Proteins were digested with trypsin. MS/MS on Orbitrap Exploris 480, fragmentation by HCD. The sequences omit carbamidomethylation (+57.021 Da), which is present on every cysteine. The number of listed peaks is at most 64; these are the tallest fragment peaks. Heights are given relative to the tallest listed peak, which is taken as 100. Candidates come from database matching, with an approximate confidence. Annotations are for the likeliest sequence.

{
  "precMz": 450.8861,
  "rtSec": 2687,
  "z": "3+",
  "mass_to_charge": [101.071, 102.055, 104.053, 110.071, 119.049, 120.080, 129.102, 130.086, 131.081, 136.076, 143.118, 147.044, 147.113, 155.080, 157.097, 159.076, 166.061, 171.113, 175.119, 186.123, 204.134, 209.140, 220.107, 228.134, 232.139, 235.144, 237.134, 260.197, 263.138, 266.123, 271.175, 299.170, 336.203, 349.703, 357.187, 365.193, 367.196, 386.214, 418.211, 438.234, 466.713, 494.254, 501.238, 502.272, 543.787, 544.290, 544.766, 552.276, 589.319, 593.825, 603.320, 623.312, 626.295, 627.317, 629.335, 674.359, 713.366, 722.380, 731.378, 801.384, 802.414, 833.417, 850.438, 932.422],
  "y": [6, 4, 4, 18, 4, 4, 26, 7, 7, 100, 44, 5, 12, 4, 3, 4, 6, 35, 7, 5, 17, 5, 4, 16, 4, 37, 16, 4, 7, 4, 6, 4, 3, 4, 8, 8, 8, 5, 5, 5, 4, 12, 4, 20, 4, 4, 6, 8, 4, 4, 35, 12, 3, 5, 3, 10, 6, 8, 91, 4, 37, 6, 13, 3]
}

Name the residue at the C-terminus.
Arginine (R)

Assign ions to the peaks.
175.119: y1+ +R
501.238: y4+ +PND
629.335: y5+ +K
801.384: y7+ +GD
932.422: y8+ +M
466.713: y8++
544.766: y10++ +GV
626.295: y11++ +Y
263.138: b2+ +VY
235.144: a2+
104.053: immonium M
136.076: immonium Y

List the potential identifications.
VYGVMGDKPNDR
How sure: 0.99
Close rivals: none
Looks chimeric with: YVVHQVANAYGK [z=3] - y1+ 147.113, y2+ 204.134, y3+ 367.196, y4+ 438.234, y5+ 552.276, y6+ 623.312, y7+ 722.380, y8+ 850.438